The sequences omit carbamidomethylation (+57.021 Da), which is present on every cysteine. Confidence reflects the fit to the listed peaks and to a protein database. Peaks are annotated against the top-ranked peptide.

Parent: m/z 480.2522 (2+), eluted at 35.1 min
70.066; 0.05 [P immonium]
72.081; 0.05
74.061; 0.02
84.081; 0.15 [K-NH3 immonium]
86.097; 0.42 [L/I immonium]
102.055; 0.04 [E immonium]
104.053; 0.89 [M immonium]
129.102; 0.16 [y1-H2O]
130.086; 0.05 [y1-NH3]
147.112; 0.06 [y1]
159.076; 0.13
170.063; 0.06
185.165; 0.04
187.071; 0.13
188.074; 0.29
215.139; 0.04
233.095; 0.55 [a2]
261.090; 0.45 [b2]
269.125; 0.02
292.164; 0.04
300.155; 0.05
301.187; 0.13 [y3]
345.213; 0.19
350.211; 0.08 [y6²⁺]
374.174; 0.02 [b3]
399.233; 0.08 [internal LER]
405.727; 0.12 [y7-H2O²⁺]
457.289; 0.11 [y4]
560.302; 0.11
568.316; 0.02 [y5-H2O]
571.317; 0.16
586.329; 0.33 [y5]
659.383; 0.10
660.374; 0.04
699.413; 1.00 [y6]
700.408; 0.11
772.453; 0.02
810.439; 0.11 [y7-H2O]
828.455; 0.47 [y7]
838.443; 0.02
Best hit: MELERPGK (0.99)
Molecular formula: C40H70N12O13S | Theoretical neutral mass: 958.4906 Da | Error: -0.8 ppm | Bond coverage: 6 of 7 | Observed mass: 958.490 Da | Residues the ladder does not order: P6-G7
Likely interfering peptide: DALVSQPTK, charge 2, m/z 479.76; its peaks: 187.071: b2 | 300.155: b3 | 345.213: y3 | 560.302: y5 | 772.453: y7

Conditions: Species sampled: Mus musculus. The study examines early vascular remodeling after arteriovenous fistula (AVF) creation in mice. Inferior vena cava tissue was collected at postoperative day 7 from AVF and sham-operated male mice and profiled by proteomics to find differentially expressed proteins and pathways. Conditions of this sample: material: inferior vena cava tissue; time: postoperative day 7. For digestion, trypsin was used. Analysis was carried out on Q Exactive HF.